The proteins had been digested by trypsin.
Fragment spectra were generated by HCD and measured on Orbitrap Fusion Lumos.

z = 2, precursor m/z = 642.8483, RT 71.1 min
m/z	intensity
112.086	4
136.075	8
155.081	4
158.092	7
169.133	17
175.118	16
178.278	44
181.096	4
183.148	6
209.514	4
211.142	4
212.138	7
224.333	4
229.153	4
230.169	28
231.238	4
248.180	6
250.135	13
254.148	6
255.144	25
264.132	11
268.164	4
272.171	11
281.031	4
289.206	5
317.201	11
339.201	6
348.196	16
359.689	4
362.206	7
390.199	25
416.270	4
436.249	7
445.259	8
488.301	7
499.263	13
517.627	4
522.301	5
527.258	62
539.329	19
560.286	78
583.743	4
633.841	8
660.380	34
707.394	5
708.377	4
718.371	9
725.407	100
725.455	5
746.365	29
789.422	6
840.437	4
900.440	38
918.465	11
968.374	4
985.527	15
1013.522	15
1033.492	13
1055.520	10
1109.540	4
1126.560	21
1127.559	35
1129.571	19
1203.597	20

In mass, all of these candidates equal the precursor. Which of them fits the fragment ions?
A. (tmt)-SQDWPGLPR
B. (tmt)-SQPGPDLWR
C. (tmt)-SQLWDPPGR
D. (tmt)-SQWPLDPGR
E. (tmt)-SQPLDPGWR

Final answer: A, (tmt)-SQDWPGLPR. b and y ion matches: 11 for A, 4 for B, 4 for C, 4 for D and 4 for E.

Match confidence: 0.99
Peak labels: imm R-17 at 112.086 | int PG at 155.081 | y1-17 at 158.092 | y1 at 175.118 | int LP-28 at 183.148 | int LP at 211.142 | whole tag at 230.169 | y2-17 at 255.144 | int PGL at 268.164 | y2 at 272.171 | a1 at 289.206 | b1 at 317.201 | b2 at 445.259 | y5-17 at 522.301 | y5 at 539.329 | b3 at 560.286 | prec-18^2 at 633.841 | y6-17 at 708.377 | a4 at 718.371 | y6 at 725.407 | b4 at 746.365 | y7 at 840.437 | b6 at 900.440 | a7 at 985.527 | b7 at 1013.522